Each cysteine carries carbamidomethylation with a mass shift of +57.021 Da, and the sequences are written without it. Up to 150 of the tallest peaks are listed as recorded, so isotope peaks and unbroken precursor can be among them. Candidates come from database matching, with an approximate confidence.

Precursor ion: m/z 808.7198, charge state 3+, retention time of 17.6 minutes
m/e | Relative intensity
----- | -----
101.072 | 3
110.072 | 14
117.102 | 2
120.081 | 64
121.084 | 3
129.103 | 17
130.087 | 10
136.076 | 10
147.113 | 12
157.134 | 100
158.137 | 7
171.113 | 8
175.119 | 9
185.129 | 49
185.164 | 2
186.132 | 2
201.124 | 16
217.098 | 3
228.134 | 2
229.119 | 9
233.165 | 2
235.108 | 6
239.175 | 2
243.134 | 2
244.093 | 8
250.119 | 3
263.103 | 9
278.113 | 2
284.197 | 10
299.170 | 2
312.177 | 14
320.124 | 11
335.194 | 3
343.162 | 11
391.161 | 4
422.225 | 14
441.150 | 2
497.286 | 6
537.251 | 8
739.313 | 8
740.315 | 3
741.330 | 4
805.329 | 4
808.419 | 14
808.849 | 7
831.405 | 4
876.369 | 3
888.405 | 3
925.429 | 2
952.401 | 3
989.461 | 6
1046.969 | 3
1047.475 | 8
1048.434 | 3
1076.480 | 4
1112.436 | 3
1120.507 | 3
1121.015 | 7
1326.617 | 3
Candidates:
1. AIFDGASTPTHHLSLHSDDSSTK (prob. 99%)
Chemical formula: C103H158N30O38
Precursor error: +0.9 ppm
Intensity explained: 72%
Neutral mass: 2423.138 Da
Residues whose order the peaks leave open: A1-I2, D4-A6, S7-T8, P9-H11, H12-L13, S17-D18, S21-T22
Peak labels: 147.113 is y1 | 335.194 is y3 | 422.225 is y4 | 537.251 is y5 | 739.313 is y7 | 876.369 is y8 | 989.461 is y9 | 1076.480 is y10 | 1326.617 is y12 | 831.405 is y15++ | 925.429 is y17++ | 1046.969 is y20++ | 1120.507 is y21++ | 185.129 is b2 | 129.103 is y1-H2O | 130.087 is y1-NH3 | 157.134 is a2 | 201.124 is int LS | 235.108 is int FD-CO | 244.093 is int DGA | 263.103 is int FD | 320.124 is int FDG | 391.161 is int FDGA | 110.072 is immonium H | 120.081 is immonium F | 121.084 is immonium F isotope | 158.137 is a2 isotope | 186.132 is b2 isotope | 740.315 is y7 isotope | 1121.015 is y21++ isotope

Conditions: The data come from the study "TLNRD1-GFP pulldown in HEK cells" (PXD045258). The sample analysed here came from Homo sapiens. The sample: strain: HEK293T; material: cell lysate; genotype: transient expression of GFP-TLNRD1; treatment: GFP-TLNRD1 bait; medium: DMEM with 10% fetal bovine serum; extract: GFP-Trap pulldown. Protease used: trypsin. Instrument: Orbitrap Fusion Lumos (fragmentation by HCD).